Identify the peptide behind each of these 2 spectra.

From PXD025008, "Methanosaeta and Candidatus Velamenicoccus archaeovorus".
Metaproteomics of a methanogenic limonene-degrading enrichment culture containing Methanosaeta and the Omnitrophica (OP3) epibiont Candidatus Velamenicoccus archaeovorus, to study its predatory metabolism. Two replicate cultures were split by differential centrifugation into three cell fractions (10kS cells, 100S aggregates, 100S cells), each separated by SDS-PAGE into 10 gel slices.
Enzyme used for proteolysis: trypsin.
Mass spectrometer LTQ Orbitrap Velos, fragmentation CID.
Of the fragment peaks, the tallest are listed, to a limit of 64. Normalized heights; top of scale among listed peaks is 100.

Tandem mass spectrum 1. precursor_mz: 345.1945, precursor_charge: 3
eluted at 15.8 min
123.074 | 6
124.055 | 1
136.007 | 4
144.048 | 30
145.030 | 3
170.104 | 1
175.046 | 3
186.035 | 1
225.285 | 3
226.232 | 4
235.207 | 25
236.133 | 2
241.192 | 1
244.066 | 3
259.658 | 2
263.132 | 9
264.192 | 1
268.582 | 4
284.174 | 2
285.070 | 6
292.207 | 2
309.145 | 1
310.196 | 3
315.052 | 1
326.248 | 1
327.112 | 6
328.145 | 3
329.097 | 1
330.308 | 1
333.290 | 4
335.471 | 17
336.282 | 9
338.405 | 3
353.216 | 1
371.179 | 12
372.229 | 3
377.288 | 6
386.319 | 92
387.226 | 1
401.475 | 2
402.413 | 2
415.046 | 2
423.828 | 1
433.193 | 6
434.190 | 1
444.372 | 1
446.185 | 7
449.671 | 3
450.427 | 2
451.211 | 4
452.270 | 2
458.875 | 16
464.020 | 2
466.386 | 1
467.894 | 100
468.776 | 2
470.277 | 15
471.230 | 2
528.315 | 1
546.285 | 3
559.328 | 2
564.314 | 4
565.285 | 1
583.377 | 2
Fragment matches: b2 = 263.132 | y2 = 284.174 | b4-H2O = 433.193 | b4-H2O M+1 = 434.190 | b4 = 451.211 | y4-H2O = 452.270 | y4 = 470.277 | b5-H2O = 546.285 | b5 = 564.314 | y5 = 583.377
Possible sequences:
1) VYSTIVSHK, probability 90%
Mass error: +1.2 ppm
Observed mass: 1032.562 Da

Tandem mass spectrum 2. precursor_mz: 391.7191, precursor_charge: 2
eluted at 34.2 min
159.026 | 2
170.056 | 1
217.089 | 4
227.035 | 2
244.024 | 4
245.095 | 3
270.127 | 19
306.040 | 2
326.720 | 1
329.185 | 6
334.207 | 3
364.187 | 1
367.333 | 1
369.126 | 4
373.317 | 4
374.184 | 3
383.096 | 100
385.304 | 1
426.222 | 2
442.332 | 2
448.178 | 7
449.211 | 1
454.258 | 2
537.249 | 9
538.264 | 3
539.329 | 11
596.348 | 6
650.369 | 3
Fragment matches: y3 = 329.185 | b4 = 454.258 | y5 = 539.329 | y6 = 596.348
Possible sequences:
1) WGPIGPR, probability 90%
Mass error: +0.2 ppm
Observed mass: 781.424 Da